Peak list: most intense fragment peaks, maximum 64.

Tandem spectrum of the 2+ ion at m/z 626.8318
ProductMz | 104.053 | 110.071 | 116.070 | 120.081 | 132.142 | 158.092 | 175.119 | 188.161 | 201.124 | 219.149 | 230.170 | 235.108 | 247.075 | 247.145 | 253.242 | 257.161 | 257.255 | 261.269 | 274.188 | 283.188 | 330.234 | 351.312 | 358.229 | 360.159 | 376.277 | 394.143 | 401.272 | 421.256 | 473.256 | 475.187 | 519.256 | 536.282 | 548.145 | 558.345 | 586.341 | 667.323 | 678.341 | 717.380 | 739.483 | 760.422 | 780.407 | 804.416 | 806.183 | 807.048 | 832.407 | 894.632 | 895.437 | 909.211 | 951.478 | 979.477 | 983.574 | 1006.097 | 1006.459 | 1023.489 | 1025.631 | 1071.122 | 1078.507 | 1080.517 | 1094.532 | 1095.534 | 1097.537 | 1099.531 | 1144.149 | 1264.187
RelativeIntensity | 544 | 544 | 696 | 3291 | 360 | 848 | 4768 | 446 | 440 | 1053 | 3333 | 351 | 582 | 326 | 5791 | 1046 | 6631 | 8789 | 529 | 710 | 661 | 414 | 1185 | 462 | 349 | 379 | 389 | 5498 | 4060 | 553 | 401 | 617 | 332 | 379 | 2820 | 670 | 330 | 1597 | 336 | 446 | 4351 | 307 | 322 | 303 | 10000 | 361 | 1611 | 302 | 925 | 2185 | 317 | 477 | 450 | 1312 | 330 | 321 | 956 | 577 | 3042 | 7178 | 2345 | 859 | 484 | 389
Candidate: [+229.1629]-QDLMDFVR (near certain)
Mods: a TMT 6/10/11-plex tag on the N-terminus
Calculated monoisotopic mass: 1251.6484 Da
Bond coverage: 7 of 7
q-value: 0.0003
Order not shown by the fragments: none
Ions assigned: 175.119 [y1]; 274.188 [y2]; 421.256 [y3]; 536.282 [y4]; 667.323 [y5]; 780.407 [y6]; 895.437 [y7]; 358.229 [b1]; 473.256 [b2]; 586.341 [b3]; 717.380 [b4]; 832.407 [b5]; 979.477 [b6]; 158.092 [y1-17]; 257.161 [y2-17]; 519.256 [y4-17]; 330.234 [a1]; 558.345 [a3]; 804.416 [a5]; 951.478 [a6]; 219.149 [internal FV-28]; 247.075 [internal MD]; 247.145 [internal FV]; 360.159 [internal DLM]; 394.143 [internal MDF]; 475.187 [internal DLMD]; 104.053 [Imm-M]; 120.081 [Imm-F]; 230.170 [intact tag]

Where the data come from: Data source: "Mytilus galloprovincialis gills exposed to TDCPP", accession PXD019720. The sample under study is from Mytilus galloprovincialis. Cleavage enzyme: trypsin. Data acquired on LTQ Orbitrap Elite.